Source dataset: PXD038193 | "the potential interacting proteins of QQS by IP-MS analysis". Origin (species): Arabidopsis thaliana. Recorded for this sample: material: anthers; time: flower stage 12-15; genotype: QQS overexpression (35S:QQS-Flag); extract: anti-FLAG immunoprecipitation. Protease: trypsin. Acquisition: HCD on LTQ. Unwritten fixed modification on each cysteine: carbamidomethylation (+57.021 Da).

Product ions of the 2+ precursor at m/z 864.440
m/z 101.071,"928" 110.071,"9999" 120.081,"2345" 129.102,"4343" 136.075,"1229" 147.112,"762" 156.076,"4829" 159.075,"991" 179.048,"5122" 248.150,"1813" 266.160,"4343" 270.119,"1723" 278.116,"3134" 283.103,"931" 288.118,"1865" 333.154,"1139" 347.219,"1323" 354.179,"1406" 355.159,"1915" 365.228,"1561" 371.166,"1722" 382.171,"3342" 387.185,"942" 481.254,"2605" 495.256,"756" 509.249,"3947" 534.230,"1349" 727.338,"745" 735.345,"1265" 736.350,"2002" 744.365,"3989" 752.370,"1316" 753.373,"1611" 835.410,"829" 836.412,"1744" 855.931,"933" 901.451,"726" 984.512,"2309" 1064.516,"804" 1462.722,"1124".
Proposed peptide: HKVETEFLPLYTNH
Confidence: secure, 99%
Could also be: nothing close
Calculated mass: 1726.8679 Da | Matched intensity: 48% | Taxon: Arabidopsis thaliana | Cleavage: one end was not made by the enzyme
Annotation: 156.076 y1, 270.119 y2, 371.166 y3, 534.230 y4, 744.365 y6, 1462.722 y12, 266.160 b2, 365.228 b3, 984.512 b8, 727.338 y6-NH3, 248.150 b2-H2O, 347.219 b3-H2O, 855.931 p-NH3++, 110.071 imm H, 120.081 imm F, 136.075 imm Y